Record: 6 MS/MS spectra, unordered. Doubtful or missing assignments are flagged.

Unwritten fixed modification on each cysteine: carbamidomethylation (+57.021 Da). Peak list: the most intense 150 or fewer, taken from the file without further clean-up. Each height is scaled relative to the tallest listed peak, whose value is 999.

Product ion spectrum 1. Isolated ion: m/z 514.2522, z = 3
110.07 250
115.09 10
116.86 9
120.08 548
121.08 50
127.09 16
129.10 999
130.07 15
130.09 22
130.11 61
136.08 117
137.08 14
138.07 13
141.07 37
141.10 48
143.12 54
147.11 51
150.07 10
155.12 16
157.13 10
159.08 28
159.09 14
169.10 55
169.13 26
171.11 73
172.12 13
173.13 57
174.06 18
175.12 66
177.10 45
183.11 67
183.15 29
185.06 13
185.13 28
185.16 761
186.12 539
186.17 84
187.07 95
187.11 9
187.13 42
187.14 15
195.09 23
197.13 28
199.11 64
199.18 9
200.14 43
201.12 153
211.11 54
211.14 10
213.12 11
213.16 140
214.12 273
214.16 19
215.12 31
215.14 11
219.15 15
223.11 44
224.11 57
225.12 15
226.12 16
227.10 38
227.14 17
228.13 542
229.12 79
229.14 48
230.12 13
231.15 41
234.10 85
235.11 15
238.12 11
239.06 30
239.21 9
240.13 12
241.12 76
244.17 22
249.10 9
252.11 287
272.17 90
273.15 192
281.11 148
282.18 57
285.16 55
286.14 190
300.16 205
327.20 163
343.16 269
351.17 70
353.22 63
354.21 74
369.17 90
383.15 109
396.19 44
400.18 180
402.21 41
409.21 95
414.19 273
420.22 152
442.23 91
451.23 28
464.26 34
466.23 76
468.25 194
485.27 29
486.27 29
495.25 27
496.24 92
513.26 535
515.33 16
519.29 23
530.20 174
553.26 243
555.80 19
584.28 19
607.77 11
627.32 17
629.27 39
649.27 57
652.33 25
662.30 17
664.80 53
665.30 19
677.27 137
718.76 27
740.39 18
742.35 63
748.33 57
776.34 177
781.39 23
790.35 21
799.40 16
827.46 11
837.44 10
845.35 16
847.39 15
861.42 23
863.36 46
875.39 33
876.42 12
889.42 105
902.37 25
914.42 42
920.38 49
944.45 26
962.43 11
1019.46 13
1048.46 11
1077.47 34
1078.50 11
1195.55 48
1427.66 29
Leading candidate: LVGGHYDFVSGKFD [99%]
Bonds covered: 11 of 13 | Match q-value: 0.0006
What each peak is: 281.11 y2 | 409.21 y3 | 466.23 y4 | 553.26 y5 | 652.33 y6 | 799.40 y7 | 914.42 y8 | 1077.47 y9 | 607.77 y10++ | 664.80 y12++ | 1427.66 y13 | 213.16 b2 | 327.20 b4 | 464.26 b5 | 627.32 b6 | 742.35 b7 | 889.42 b8 | 781.39 y7-H2O | 185.16 a2 | 861.42 a8 | 214.12 int. VGG | 252.11 int. GGH | 273.15 int. SGK | 420.22 int. SGKF | 110.07 immonium H | 120.08 immonium F | 136.08 immonium Y | 121.08 immonium F isotope | 137.08 immonium Y isotope | 186.17 a2 isotope | 215.12 int. VGG isotope

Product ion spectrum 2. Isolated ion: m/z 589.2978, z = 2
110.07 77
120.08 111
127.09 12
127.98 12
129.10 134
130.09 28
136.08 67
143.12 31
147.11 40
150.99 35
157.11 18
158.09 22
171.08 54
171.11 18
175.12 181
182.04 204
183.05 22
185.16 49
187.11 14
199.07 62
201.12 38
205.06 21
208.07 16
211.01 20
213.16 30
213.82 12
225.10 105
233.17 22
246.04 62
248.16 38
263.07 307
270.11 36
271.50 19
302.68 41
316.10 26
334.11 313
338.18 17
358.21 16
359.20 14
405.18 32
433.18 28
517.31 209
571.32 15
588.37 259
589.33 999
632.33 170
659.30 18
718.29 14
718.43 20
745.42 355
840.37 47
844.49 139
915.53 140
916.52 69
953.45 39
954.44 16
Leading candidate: DM(+15.99)AVLDGSVVR [99%]
Bonds covered: 6 of 10 | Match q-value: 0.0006
What each peak is: 175.12 y1 | 517.31 y5 | 632.33 y6 | 745.42 y7 | 844.49 y8 | 915.53 y9 | 263.07 b2 | 334.11 b3 | 433.18 b4 | 157.11 y1-H2O | 158.09 y1-NH3 | 199.07 b2-CH4SO | 270.11 b3-CH4SO | 316.10 b3-H2O | 405.18 a4 | 143.12 int. AV-CO | 171.11 int. AV | 185.16 int. VL-CO | 187.11 int. SV | 213.16 int. VL

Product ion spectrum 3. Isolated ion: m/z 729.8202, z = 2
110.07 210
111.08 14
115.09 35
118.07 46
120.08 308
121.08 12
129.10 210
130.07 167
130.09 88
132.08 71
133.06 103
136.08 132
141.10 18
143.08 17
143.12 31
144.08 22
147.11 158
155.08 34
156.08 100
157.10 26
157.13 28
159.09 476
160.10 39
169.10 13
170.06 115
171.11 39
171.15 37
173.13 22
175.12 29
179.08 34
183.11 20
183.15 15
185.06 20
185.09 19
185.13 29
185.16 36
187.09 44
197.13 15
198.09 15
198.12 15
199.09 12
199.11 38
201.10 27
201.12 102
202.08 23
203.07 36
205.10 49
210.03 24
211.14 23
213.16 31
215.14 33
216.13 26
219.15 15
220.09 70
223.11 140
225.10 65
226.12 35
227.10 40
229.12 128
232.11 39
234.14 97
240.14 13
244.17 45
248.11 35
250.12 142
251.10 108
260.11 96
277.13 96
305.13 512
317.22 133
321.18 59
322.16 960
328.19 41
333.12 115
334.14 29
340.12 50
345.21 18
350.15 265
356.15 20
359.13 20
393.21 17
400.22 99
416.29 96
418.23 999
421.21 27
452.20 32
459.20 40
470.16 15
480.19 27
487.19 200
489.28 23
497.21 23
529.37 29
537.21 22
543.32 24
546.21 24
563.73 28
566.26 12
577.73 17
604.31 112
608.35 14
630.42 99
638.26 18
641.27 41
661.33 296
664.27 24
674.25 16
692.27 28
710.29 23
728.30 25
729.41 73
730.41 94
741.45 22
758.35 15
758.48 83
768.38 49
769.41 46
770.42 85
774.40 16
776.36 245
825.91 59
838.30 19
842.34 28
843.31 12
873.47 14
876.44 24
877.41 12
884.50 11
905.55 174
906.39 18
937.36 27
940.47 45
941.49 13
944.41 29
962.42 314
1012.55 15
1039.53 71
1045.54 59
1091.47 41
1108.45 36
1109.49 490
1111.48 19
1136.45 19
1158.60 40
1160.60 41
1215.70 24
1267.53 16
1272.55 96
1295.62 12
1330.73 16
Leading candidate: WYFGEN(+0.98)GWPSSK [99%]
Bonds covered: 10 of 11 | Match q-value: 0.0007
What each peak is: 147.11 y1 | 234.14 y2 | 321.18 y3 | 418.23 y4 | 604.31 y5 | 661.33 y6 | 776.36 y7 | 962.42 y9 | 1109.49 y10 | 1272.55 y11 | 350.15 b2 | 497.21 b3 | 129.10 y1-H2O | 130.09 y1-NH3 | 216.13 y2-H2O | 400.22 y4-H2O | 758.35 y7-H2O | 944.41 y9-H2O | 1091.47 y10-H2O | 838.30 b7-NH3 | 322.16 a2 | 157.10 int. PS-CO | 185.09 int. PS | 205.10 int. FG | 334.14 int. FGE | 120.08 immonium F | 136.08 immonium Y | 159.09 immonium W | 121.08 immonium F isotope | 160.10 immonium W isotope

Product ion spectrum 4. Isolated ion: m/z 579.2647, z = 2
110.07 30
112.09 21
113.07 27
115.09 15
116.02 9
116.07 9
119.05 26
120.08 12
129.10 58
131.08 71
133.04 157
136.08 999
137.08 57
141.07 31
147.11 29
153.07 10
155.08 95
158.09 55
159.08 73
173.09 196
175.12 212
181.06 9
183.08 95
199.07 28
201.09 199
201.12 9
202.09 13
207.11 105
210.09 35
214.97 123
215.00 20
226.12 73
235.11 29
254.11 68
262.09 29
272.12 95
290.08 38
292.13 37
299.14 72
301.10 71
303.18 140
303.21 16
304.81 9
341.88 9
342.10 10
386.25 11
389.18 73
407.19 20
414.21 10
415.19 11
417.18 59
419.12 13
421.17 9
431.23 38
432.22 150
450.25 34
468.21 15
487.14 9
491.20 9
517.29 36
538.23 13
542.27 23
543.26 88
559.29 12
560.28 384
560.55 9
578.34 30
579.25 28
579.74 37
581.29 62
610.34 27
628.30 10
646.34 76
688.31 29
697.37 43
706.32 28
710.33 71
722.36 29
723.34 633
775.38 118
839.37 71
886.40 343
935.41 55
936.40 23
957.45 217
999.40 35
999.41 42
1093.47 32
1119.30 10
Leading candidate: EAAYYQQ(+0.98)GAR [98%]
Bonds covered: 7 of 9 | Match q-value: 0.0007
What each peak is: 175.12 y1 | 303.18 y3 | 432.22 y4 | 560.28 y5 | 723.34 y6 | 886.40 y7 | 957.45 y8 | 201.09 b2 | 272.12 b3 | 158.09 y1-NH3 | 414.21 y4-H2O | 415.19 y4-NH3 | 543.26 y5-NH3 | 706.32 y6-NH3 | 183.08 b2-H2O | 254.11 b3-H2O | 417.18 b4-H2O | 173.09 a2 | 207.11 int. AY-CO | 235.11 int. AY | 292.13 int. YQ | 421.17 int. YQQ(+0.98) | 112.09 immonium R-NH3 | 136.08 immonium Y | 137.08 immonium Y isotope | 202.09 b2 isotope

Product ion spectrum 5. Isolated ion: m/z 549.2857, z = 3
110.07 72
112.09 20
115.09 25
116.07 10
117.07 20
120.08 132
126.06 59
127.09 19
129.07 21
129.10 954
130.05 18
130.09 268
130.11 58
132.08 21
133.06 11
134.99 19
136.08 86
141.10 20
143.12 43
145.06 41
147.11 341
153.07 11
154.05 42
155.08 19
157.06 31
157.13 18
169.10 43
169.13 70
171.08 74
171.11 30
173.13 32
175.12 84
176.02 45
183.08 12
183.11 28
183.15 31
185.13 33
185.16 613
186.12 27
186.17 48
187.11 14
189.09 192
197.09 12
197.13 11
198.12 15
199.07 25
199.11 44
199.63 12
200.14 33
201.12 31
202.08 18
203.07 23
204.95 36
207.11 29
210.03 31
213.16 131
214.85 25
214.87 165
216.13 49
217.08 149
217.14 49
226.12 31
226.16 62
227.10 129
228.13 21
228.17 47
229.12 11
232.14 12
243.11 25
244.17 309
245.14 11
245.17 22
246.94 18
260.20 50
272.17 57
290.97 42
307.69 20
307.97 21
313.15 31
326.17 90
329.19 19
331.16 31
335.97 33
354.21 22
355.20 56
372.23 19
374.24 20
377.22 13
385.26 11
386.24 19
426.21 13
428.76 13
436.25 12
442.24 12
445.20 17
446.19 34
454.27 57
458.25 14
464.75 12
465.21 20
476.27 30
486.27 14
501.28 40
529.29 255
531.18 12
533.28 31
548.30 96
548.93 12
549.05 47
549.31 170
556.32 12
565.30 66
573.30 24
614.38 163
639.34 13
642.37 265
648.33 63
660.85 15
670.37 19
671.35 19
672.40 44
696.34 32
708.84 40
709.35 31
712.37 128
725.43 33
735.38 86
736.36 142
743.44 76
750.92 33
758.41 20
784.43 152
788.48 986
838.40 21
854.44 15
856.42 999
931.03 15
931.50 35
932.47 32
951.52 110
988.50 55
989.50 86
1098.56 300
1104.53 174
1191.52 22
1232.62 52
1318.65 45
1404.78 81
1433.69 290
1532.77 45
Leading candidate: no confident match

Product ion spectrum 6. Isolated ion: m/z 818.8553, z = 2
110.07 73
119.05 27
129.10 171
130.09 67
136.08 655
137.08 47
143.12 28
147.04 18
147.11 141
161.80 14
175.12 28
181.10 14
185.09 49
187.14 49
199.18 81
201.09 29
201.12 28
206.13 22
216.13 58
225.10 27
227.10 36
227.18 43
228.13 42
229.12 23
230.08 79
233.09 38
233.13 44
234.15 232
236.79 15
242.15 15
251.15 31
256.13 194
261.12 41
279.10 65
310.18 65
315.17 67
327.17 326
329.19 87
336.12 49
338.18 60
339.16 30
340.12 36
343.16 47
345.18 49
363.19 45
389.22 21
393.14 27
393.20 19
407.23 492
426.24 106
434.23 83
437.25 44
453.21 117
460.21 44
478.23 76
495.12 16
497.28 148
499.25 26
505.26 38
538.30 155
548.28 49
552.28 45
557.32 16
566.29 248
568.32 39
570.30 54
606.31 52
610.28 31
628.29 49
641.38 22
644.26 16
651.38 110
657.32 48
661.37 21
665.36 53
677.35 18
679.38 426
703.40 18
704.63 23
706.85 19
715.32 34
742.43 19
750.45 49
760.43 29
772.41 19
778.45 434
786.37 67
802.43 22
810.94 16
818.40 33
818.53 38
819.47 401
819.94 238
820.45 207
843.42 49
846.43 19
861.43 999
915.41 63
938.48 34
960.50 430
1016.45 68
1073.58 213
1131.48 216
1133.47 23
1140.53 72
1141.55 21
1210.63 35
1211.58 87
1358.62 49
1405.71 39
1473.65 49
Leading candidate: YN(+0.98)GGLDTEESYPYK [99%]
Bonds covered: 13 of 13 | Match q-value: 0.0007
What each peak is: 147.11 y1 | 310.18 y2 | 407.23 y3 | 570.30 y4 | 657.32 y5 | 786.37 y6 | 915.41 y7 | 1016.45 y8 | 1131.48 y9 | 1358.62 y12 | 1473.65 y13 | 279.10 b2 | 336.12 b3 | 393.14 b4 | 129.10 y1-H2O | 130.09 y1-NH3 | 389.22 y3-H2O | 552.28 y4-H2O | 228.13 int. GGL | 230.08 int. N(+0.98)GG | 343.16 int. N(+0.98)GGL | 136.08 immonium Y | 137.08 immonium Y isotope

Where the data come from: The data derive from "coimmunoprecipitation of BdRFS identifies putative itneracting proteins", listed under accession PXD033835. In terms of species, the sample is from Brachypodium distachyon. Cleavage enzyme: trypsin. The experiment used Q Exactive HF as its mass spectrometer. Note that fragments of known charge are reported as if singly charged.